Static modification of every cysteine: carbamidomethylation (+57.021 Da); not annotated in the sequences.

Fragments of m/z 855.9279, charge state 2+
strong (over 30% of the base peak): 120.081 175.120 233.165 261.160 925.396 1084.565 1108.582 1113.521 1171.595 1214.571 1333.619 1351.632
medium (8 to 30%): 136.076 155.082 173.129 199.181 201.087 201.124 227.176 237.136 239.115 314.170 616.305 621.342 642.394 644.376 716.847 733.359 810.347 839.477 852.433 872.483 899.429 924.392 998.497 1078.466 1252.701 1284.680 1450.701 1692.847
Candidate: FIVHTDVYDEFAVR, 99%
Mods: none
Formula: C80H115N19O23
Monoisotopic mass: 1709.8413 Da
Bonds covered: 8 of 13
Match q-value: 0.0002
Species: Streptomyces rimosus
Measured neutral mass: 1709.841 Da
Order not fixed by the main ion series: F1-I2, Y8-D9, E10-V13
What each peak is:
1214.57  y10
1351.63  y11
1333.62  y11-H2O
1113.52  y9
233.17  a2
261.16  b2
175.12  y1
120.08  immonium F
998.50  y8
899.43  y7
1450.70  y12
621.34  y5
237.14  VH internal
239.12  HT internal
716.85  y12-H2O++
136.08  immonium Y

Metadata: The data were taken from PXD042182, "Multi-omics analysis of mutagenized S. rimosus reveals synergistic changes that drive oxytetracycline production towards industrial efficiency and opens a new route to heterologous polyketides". The material is from Streptomyces rimosus subsp. rimosus. Conditions of this sample: material: cells. Protease for the digest: trypsin. Instrument | Q Exactive HF. The peak lists were processed by MaxQuant, which moves fragments of known charge to their 1+ m/z.